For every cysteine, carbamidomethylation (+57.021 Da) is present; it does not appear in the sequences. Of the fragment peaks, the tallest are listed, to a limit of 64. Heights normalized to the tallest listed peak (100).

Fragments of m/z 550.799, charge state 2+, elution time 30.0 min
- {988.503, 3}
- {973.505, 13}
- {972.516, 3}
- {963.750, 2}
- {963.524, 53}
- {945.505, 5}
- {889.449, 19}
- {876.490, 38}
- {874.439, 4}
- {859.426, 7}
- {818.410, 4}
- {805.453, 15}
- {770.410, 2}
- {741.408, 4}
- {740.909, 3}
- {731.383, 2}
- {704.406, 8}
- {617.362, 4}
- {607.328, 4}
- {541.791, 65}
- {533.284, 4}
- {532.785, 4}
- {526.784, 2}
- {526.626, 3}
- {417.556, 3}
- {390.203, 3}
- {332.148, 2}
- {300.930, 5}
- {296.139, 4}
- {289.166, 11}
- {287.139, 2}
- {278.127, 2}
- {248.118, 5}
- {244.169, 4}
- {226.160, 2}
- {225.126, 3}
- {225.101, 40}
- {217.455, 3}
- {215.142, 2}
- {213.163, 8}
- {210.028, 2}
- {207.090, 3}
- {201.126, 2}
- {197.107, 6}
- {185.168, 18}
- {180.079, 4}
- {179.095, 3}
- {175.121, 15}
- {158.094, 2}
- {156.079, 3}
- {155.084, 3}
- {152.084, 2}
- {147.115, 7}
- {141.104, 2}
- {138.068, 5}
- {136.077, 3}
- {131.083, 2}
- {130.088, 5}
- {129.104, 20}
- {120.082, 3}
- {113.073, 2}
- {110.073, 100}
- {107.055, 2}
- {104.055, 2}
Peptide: HSATSSLIER, very high, 99%
PTMs: none | Matched intensity: 62% | Backbone bonds with an ion: 5 of 9 | Organism: Carnobacterium maltaromaticum
What each peak is: 110.073 is imm(H) | 158.094 is y1-NH3 | 175.121 is y1 | 197.107 is a2 | 201.126 is int SL | 207.090 is b2-H2O | 225.101 is b2 | 278.127 is b3-H2O | 287.139 is y2-NH3 | 296.139 is b3 | 541.791 is prec-H2O++ | 704.406 is y6 | 805.453 is y7 | 876.490 is y8 | 945.505 is y9-H2O | 963.524 is y9

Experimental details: Sample details: material: bacterial cells; medium: meat simulation medium; time: exponential growth phase. Cleavage enzyme: trypsin. Mass spectrometer Q Exactive HF-X, fragmentation HCD.